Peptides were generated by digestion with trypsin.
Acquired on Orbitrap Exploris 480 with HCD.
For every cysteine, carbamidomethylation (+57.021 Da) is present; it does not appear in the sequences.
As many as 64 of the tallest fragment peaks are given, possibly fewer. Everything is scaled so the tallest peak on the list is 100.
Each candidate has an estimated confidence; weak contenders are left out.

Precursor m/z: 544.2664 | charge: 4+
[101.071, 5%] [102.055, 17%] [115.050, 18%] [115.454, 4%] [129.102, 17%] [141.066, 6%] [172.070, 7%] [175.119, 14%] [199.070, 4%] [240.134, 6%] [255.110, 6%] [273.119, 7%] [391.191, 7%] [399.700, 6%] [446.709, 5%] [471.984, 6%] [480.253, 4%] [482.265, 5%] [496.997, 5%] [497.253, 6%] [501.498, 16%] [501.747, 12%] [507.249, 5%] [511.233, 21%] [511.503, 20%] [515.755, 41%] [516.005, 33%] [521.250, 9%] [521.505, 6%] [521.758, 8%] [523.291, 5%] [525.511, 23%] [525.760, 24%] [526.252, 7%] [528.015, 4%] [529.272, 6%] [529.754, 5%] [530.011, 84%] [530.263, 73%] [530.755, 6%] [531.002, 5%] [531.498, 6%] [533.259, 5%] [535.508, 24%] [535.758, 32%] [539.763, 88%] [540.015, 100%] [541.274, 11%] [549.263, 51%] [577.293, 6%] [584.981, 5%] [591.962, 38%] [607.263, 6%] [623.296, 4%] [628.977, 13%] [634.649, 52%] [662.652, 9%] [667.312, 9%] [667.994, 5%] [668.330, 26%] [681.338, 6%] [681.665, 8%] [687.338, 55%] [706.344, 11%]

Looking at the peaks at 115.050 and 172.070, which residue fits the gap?
With a residue mass of 57.021, glycine (G) matches the gap of 57.020.

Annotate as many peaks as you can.
175.119: y1, 391.191: y3, 607.263: y5, 446.709: y7^2, 511.233: y8^2, 549.263: y13^3, 591.962: y14^3, 634.649: y15^3, 668.330: y16^3, 501.498: y16^4, 687.338: y17^3, 515.755: y17^4, 706.344: y18^3, 530.011: y18^4, 115.050: b2, 172.070: b3, 273.119: b4, 529.272: b6, 480.253: b13^3, 667.312: b18^3, 255.110: b4-H2O, 539.763: precursor-H2O^4, 540.015: precursor-NH3^4, 101.071: Q immonium, 102.055: E immonium, 501.747: y16^4 iso1, 516.005: y17^4 iso1, 530.263: y18^4 iso1

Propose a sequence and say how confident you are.
- GGGTQKPIREEERESESER: 99%